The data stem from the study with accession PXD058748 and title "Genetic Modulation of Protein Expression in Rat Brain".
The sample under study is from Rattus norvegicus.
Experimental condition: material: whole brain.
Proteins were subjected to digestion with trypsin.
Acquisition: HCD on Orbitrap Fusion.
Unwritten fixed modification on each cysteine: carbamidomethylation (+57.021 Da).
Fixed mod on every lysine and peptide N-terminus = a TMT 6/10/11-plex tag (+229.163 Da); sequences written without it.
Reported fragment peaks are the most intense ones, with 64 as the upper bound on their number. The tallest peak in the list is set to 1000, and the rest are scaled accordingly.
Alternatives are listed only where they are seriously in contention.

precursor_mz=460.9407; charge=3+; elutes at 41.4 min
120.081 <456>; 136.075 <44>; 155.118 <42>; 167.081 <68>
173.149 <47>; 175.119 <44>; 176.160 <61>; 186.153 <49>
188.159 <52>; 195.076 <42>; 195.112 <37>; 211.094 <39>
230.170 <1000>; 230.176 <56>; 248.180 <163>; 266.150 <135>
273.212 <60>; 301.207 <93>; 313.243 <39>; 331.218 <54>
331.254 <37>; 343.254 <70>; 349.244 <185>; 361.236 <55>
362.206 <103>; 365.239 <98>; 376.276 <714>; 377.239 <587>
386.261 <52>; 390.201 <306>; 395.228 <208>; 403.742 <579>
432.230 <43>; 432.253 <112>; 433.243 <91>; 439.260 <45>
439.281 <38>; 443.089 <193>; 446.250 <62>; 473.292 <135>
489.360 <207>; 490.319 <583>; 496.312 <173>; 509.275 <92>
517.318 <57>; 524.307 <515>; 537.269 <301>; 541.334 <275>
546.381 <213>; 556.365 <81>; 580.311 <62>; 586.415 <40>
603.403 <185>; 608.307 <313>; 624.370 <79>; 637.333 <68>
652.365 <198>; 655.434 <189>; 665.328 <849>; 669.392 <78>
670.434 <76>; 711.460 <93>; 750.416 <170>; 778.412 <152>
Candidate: CFAGLLNK 99%
Monoisotopic mass: 1379.8001 Da | Share of listed intensity explained: 50% | Bonds covered: 7 of 7 | Protein match: MMS19 nucleotide excision repair protein (Mms19, M0R6T4) | Neutral mass: 1379.800 Da | Residues whose order the peaks leave open: none
Fragment ions:
120.081 <456> imm(F); 136.075 <44> ?; 155.118 <42> ?; 167.081 <68> ?
173.149 <47> ?; 175.119 <44> ?; 176.160 <61> ?; 186.153 <49> ?
188.159 <52> ?; 195.076 <42> ?; 195.112 <37> ?; 211.094 <39> ?
230.170 <1000> intact tag; 230.176 <56> ?; 248.180 <163> ?; 266.150 <135> ?
273.212 <60> ?; 301.207 <93> ?; 313.243 <39> ?; 331.218 <54> ?
331.254 <37> ?; 343.254 <70> ?; 349.244 <185> ?; 361.236 <55> ?
362.206 <103> a1; 365.239 <98> ?; 376.276 <714> y1; 377.239 <587> ?
386.261 <52> ?; 390.201 <306> b1; 395.228 <208> ?; 403.742 <579> ?
432.230 <43> ?; 432.253 <112> ?; 433.243 <91> ?; 439.260 <45> ?
439.281 <38> ?; 443.089 <193> ?; 446.250 <62> ?; 473.292 <135> y2-17
489.360 <207> ?; 490.319 <583> y2; 496.312 <173> y7^2; 509.275 <92> a2
517.318 <57> ?; 524.307 <515> ?; 537.269 <301> b2; 541.334 <275> ?
546.381 <213> ?; 556.365 <81> ?; 580.311 <62> a3; 586.415 <40> ?
603.403 <185> y3; 608.307 <313> b3; 624.370 <79> ?; 637.333 <68> a4
652.365 <198> ?; 655.434 <189> ?; 665.328 <849> b4; 669.392 <78> ?
670.434 <76> ?; 711.460 <93> ?; 750.416 <170> a5; 778.412 <152> b5